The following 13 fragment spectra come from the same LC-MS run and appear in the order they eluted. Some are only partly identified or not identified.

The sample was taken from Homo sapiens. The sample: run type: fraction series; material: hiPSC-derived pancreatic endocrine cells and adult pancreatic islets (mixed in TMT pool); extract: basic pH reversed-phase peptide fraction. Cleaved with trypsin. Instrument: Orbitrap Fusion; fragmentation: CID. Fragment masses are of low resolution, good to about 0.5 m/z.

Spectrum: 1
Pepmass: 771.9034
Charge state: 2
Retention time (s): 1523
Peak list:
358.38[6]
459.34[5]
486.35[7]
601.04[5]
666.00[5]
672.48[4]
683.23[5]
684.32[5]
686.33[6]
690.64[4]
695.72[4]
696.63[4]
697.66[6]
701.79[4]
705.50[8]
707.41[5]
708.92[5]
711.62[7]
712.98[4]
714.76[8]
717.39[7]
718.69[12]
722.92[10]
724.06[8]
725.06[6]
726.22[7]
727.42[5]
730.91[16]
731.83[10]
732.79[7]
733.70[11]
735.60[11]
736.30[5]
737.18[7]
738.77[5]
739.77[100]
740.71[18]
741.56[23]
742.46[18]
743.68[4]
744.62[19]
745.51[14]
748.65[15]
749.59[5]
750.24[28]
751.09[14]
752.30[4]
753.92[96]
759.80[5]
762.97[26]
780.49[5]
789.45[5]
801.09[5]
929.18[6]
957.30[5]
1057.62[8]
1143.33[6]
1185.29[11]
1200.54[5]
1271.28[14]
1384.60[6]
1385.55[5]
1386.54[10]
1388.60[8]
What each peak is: 762.97 (p-H2O++); 1057.62 (y10); 486.35 (b2); 358.38 (b1); 1200.54 (b9)
Top candidate: [TMT6plex]-QQQQSGAWGAPR
Match probability: 90%
Elemental formula: C63[13C]4H104N21[15N]O20; Intensity explained: 7%

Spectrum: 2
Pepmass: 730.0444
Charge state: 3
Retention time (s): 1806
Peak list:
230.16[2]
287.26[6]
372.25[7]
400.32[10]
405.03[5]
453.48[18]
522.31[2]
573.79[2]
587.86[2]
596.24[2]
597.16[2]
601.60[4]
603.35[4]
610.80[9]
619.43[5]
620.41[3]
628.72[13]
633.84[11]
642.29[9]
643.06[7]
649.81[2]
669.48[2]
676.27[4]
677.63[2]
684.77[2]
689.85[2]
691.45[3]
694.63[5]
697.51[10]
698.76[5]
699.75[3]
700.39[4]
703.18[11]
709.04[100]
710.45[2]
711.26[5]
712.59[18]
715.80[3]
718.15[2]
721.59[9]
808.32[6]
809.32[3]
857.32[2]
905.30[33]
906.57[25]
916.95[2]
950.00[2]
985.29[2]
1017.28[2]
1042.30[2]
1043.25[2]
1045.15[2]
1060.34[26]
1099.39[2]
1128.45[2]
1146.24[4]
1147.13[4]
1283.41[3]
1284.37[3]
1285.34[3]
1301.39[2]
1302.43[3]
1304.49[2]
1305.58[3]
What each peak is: 905.30 (y8); 453.48 (y8++); 610.80 (y17+++); 642.29 (b10++); 808.32 (y7); 711.26 (y6); 676.27 (b4); 1146.24 (b9); 809.32 (y7 M+1); 1283.41 (b10); 1284.37 (b10 M+1); 597.16 (y5-NH3); 1128.45 (b9-H2O); 1042.30 (y9)
Top candidate: [TMT6plex]-QNM[Oxidation]GPSGQTHPPPQTLPR
Match probability: 90%
Elemental formula: C90[13C]4H151N28[15N]O29S; Intensity explained: 23%

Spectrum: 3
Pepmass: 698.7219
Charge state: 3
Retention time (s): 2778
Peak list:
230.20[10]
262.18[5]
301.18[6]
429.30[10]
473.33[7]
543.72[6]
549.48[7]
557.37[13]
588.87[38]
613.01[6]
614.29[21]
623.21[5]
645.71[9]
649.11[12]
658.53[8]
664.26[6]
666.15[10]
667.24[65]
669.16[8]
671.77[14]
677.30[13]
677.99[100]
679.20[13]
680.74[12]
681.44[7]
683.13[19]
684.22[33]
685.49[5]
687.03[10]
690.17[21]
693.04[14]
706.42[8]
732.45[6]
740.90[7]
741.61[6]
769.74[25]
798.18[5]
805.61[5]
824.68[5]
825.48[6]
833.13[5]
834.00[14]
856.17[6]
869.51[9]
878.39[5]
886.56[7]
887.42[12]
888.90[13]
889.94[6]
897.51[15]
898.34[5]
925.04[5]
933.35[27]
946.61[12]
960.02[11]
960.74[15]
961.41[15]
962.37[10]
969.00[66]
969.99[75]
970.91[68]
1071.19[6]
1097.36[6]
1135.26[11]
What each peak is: 769.74 (y12++); 614.29 (b4); 683.13 (y5); 897.51 (y14++); 960.74 (b14++); 557.37 (b3); 887.42 (b13++); 649.11 (y9++); 429.30 (b2); 869.51 (b7); 706.42 (b10++); 549.48 (y7++); 740.90 (y11++); 301.18 (b1); 805.61 (b12++)
Top candidate: [TMT6plex]-AQQGPSAQGK[TMT6plex]PTYFR
Match probability: 99%
Elemental formula: C88[13C]8H150N24[15N]2O26; Intensity explained: 18%

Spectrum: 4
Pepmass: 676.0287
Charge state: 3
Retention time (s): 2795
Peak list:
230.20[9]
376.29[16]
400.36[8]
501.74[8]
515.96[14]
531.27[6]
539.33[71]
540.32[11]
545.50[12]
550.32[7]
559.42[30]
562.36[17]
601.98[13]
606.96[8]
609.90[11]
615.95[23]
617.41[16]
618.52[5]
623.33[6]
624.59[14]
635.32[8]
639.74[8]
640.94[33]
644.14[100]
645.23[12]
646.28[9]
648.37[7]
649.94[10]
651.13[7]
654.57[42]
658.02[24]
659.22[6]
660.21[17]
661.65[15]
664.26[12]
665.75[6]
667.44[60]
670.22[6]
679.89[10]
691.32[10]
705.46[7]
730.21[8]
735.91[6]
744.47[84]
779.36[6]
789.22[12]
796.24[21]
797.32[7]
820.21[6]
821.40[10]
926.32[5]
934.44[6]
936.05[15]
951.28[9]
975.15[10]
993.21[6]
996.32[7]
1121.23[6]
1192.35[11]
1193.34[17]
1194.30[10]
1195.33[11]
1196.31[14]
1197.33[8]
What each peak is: 744.47 (b12++); 539.33 (y5); 559.42 (b9++); 615.95 (b10++); 796.24 (y7); 515.96 (b8++); 540.32 (y5 M+1); 679.89 (b11++); 821.40 (b14++ or y16++); 550.32 (b9-H2O++); 797.32 (y7 M+1); 779.36 (y7-NH3)
Top candidate: [TMT6plex]-RPTSAAGC[Carbamidomethyl]SLQEPGPLR
Match probability: 99%
Elemental formula: C82[13C]4H145N26[15N]O27S; Intensity explained: 29%

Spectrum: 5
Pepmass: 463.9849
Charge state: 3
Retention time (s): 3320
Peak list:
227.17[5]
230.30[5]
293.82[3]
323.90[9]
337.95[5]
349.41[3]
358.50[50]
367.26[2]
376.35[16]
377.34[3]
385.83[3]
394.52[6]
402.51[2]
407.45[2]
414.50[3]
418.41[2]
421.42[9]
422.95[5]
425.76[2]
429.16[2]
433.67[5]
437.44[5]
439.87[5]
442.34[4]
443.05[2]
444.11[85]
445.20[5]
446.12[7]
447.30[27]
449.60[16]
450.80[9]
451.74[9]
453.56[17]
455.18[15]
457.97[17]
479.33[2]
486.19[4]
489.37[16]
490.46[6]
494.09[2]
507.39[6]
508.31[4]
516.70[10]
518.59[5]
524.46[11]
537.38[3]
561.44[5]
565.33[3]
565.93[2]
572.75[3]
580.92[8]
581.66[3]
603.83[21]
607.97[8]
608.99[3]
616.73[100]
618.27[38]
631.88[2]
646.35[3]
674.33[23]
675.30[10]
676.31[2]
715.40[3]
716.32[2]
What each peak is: 358.50 (y1-H2O or b4++); 376.35 (y1); 524.46 (y7++); 377.34 (y1 M+1)
Top candidate: [TMT6plex]-IFLLAARK[TMT6plex]
Match probability: 85%
Alternative assignments: [TMT6plex]-LALFLARK[TMT6plex] - 5%
Elemental formula: C61[13C]8H118N14[15N]2O13; Intensity explained: 12%

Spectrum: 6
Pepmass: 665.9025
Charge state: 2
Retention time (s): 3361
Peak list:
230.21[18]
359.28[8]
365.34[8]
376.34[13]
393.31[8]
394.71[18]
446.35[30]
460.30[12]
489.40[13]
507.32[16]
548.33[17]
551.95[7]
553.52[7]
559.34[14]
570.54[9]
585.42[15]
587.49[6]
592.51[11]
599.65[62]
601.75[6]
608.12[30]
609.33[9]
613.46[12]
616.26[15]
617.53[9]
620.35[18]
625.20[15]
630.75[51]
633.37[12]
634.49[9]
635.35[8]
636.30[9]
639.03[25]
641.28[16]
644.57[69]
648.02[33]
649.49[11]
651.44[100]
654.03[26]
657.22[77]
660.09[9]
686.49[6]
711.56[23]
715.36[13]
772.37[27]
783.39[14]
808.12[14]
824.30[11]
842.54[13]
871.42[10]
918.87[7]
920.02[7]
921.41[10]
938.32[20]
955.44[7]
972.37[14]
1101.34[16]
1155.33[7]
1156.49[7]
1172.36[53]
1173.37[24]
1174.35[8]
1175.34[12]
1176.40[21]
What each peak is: 657.22 (p-H2O++); 772.37 (y5); 616.26 (b4); 559.34 (b3); 972.37 (y7); 842.54 (b6); 489.40 (y2); 376.34 (y1); 715.36 (y4); 460.30 (b2); 824.30 (b6-H2O); 871.42 (y6); 359.28 (b1); 955.44 (b7)
Top candidate: [TMT6plex]-ETVGPELK[TMT6plex]
Match probability: 99%
Elemental formula: C54[13C]8H105N11[15N]2O18; Intensity explained: 21%

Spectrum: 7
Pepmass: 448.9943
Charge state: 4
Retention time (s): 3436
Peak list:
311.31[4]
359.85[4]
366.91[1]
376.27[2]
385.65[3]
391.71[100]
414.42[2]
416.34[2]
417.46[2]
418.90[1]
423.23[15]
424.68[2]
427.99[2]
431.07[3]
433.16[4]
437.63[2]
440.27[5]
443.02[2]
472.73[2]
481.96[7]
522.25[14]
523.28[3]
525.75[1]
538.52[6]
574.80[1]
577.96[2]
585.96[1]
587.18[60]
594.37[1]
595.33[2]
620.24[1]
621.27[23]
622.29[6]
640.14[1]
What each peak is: 391.71 (y10+++); 587.18 (y10++); 621.27 (b3); 522.25 (b2); 481.96 (y8++); 538.52 (y9++); 622.29 (b3 M+1); 523.28 (b2 M+1)
Top candidate: [TMT6plex]-YEVPLETPHVHSR
Match probability: 99%
Elemental formula: C78[13C]4H126N21[15N]O23; Intensity explained: 77%

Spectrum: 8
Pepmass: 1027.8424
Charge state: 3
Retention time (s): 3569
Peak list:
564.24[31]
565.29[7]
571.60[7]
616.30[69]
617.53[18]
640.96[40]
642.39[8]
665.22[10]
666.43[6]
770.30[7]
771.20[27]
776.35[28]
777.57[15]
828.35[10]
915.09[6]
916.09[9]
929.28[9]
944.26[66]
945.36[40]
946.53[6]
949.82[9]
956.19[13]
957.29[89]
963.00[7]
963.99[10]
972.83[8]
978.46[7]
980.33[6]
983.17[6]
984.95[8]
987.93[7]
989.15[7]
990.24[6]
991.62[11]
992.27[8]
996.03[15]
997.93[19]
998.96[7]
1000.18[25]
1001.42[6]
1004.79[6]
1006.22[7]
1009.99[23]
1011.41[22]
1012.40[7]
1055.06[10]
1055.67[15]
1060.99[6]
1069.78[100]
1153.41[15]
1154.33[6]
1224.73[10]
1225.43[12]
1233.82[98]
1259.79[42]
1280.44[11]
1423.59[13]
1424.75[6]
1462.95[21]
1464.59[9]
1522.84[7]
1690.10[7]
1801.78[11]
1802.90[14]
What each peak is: 1069.78 (b19++); 1233.82 (y22++); 616.30 (b4); 944.26 (y7); 1259.79 (b23++); 945.36 (y7 M+1); 640.96 (b9++); 564.24 (y3); 776.35 (y5); 1011.41 (b18-NH3++ or b18-H2O++); 1153.41 (b21++); 1802.90 (y17 M+1); 1801.78 (y17); 1280.44 (b9); 1224.73 (y22-H2O++); 1464.59 (b11-NH3); 565.29 (y3 M+1); 963.00 (b17++)
Top candidate: [TMT6plex]-SLADYRTEDSNAGNSGGNVPAPDSTK[TMT6plex]
Match probability: 60%

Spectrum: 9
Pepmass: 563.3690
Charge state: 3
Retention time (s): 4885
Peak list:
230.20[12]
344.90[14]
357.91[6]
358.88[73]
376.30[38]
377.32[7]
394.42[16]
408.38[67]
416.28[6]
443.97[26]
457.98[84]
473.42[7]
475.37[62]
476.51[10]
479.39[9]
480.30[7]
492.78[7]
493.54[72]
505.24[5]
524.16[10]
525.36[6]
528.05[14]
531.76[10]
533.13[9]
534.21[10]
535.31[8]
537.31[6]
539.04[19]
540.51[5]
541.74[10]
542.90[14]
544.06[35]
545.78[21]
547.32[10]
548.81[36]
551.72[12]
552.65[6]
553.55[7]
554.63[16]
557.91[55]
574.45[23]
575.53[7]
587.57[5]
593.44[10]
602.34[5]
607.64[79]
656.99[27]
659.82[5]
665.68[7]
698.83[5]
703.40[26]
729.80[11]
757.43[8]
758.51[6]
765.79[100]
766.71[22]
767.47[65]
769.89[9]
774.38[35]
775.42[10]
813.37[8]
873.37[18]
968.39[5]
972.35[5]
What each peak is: 457.98 (b4++); 607.64 (b7++); 358.88 (b2++); 493.54 (b5++); 408.38 (b3++); 475.37 (y2); 557.91 (b6++); 376.30 (y1); 548.81 (b6-H2O++); 774.38 (y5); 656.99 (b8++); 703.40 (y4); 574.45 (y3); 551.72 (y8++); 775.42 (y5 M+1); 476.51 (y2 M+1); 757.43 (y5-NH3); 575.53 (y3 M+1); 377.32 (y1 M+1)
Top candidate: [TMT6plex]-K[TMT6plex]EVVAEVVK[TMT6plex]
Match probability: 99%
Elemental formula: C69[13C]12H141N14[15N]3O20; Intensity explained: 54%

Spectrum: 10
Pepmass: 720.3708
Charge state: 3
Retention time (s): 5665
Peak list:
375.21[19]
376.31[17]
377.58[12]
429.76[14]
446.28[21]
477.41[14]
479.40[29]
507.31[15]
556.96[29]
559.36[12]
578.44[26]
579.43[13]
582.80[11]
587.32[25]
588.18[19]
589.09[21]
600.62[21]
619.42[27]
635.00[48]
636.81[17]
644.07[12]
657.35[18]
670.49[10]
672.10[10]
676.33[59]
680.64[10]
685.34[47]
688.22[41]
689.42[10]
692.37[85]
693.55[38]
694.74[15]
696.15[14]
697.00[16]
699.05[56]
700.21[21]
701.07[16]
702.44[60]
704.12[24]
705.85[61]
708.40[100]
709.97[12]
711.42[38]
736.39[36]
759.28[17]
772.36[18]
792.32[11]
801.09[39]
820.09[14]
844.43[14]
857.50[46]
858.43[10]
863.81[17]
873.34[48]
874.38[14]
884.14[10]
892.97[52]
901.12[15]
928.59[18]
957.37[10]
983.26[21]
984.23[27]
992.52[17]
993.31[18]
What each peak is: 873.34 (y8 or y16++); 635.00 (b10-H2O++); 685.34 (b11-H2O++); 736.39 (b5-H2O); 600.62 (b9++); 993.31 (b17++); 772.36 (y7); 657.35 (b4); 901.12 (b15++); 844.43 (b14++); 644.07 (b10++)
Top candidate: [TMT6plex]-SPENPMQVSSTGNELAIR
Match probability: 60%

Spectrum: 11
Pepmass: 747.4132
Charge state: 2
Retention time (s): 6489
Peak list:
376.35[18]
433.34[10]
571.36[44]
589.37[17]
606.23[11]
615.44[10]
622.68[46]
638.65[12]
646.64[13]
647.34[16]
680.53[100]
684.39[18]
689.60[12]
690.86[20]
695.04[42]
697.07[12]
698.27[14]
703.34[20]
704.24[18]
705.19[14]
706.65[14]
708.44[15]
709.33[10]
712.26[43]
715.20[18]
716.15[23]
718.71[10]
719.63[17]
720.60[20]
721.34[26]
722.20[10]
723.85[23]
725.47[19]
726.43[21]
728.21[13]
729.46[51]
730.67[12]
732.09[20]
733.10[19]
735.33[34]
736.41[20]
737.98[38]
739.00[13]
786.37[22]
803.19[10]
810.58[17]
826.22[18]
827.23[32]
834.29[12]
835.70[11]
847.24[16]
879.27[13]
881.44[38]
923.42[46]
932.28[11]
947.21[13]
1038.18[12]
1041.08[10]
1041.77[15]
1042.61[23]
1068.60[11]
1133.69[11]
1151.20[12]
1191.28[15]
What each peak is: 923.42 (y8); 571.36 (b3); 737.98 (p-H2O++); 684.39 (b4); 647.34 (y6)
Top candidate: [TMT6plex]-LLDLYSAGEQR
Match probability: 90%
Elemental formula: C63[13C]4H109N16[15N]O21; Intensity explained: 12%

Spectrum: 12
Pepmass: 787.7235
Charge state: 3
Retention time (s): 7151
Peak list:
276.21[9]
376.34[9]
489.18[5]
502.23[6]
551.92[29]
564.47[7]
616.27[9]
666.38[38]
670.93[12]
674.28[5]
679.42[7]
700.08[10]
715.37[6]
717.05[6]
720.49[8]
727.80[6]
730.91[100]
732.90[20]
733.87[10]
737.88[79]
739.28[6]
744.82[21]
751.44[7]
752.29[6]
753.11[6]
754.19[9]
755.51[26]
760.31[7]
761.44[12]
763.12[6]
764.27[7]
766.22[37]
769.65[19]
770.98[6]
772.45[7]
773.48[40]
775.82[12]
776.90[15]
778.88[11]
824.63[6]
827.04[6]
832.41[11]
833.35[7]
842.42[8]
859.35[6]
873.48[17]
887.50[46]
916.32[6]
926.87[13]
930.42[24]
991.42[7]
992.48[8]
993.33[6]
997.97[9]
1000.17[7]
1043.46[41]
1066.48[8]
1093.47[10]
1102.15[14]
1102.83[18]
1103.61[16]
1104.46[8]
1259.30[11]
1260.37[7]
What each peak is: 737.88 (y10++); 887.50 (b5); 1043.46 (b13++); 551.92 (y7++); 930.42 (b11++); 873.48 (b10++); 1102.15 (y7); 670.93 (b3); 1259.30 (b8); 616.27 (y5); 754.19 (b4-H2O); 1260.37 (b8 M+1); 502.23 (y4)
Top candidate: [TMT6plex]-FMYTDWADK[TMT6plex]ENPETR
Match probability: 99%
Elemental formula: C100[13C]8H159N23[15N]2O32S; Intensity explained: 32%

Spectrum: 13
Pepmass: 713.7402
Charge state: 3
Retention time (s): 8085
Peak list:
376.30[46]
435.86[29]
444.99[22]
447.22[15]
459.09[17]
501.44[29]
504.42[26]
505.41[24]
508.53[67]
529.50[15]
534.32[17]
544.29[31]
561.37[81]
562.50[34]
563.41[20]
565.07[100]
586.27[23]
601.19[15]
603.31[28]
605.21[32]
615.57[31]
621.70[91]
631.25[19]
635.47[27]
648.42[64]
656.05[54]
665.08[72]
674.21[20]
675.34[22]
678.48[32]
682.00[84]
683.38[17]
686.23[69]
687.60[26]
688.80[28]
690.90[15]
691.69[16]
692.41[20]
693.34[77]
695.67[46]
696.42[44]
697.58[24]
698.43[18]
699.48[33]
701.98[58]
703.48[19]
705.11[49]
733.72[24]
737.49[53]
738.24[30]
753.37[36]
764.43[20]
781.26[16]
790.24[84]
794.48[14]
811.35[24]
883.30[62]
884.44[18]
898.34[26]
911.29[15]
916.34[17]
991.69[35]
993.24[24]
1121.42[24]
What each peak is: 565.07 (b9++); 621.70 (b10++); 790.24 (b13++); 561.37 (y3); 665.08 (b11++); 508.53 (b8++); 648.42 (y4); 656.05 (b11-H2O++); 737.49 (b12-H2O++); 376.30 (y1); 562.50 (y3 M+1); 544.29 (b3); 504.42 (y2); 811.35 (y5); 916.34 (b7); 690.90 (y11++); 794.48 (y5-NH3)
Top candidate: [TMT6plex]-VNTSEGVVLLSYSGQK[TMT6plex]
Match probability: 99%
Elemental formula: C89[13C]8H161N21[15N]2O30; Intensity explained: 39%